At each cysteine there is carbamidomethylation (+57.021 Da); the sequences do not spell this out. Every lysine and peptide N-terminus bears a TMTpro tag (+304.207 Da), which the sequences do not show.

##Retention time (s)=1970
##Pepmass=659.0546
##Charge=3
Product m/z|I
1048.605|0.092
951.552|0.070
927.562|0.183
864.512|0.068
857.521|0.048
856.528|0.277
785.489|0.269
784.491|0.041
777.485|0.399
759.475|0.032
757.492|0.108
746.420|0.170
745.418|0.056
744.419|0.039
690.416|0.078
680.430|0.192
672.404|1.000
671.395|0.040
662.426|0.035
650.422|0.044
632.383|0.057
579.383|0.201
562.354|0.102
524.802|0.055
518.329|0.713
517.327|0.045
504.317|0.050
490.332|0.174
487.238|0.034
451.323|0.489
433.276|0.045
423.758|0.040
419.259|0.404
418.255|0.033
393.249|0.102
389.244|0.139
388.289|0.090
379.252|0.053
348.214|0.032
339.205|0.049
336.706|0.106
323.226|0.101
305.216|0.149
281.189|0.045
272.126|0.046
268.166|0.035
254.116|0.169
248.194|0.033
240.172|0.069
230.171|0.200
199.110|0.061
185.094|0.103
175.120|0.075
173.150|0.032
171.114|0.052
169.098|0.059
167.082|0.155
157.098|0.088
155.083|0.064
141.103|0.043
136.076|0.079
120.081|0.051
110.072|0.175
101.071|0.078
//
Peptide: NVPGLAAPSSPTQK - confident
Elemental formula: C75[13C]14H149N19[15N]4O26 | Theoretical neutral mass: 1974.1395 Da | Explained intensity: 75% | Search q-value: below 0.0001 | Protein: Serine/threonine-protein phosphatase 6 regulatory subunit 2 (Ppp6r2, Q8R3Q2) | Protein positions: 661-674 | Species: Mus musculus | Precursor neutral mass: 1974.142 Da | Order taken from the database: P3-G4
Fragment annotation: imm Q = 101.071, int(AP-CO) = 141.103, int(PG) = 155.083, int(PS-CO) = 157.098, int(PS-H2O) = 167.082, int(AP) = 169.098, int(GL) = 171.114, int(PS) = 185.094, int(PT) = 199.110, int(PSS-H2O) = 254.116, int(PGL) = 268.166, int(PSS) = 272.126, whole tag = 305.216, int(PGLA) = 339.205, y4 2+ = 389.244, b1 = 419.259, y5-H2O 2+ = 423.758, y1 = 451.323, a2 = 490.332, b2 = 518.329, y7 2+ = 524.802, y2-NH3 = 562.354, y2 = 579.383, y3-H2O = 662.426, b4 = 672.404, y3 = 680.430, a5 = 757.492, y4-H2O = 759.475, y4 = 777.485, b5 = 785.489, b6 = 856.528, y5 = 864.512, b7 = 927.562, y6 = 951.552, y7 = 1048.605

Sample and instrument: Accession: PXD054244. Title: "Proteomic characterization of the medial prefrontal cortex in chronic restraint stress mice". The material is from Mus musculus. Experimental condition: material: medial prefrontal cortex. Digestion: trypsin. The instrument was Orbitrap Fusion Lumos.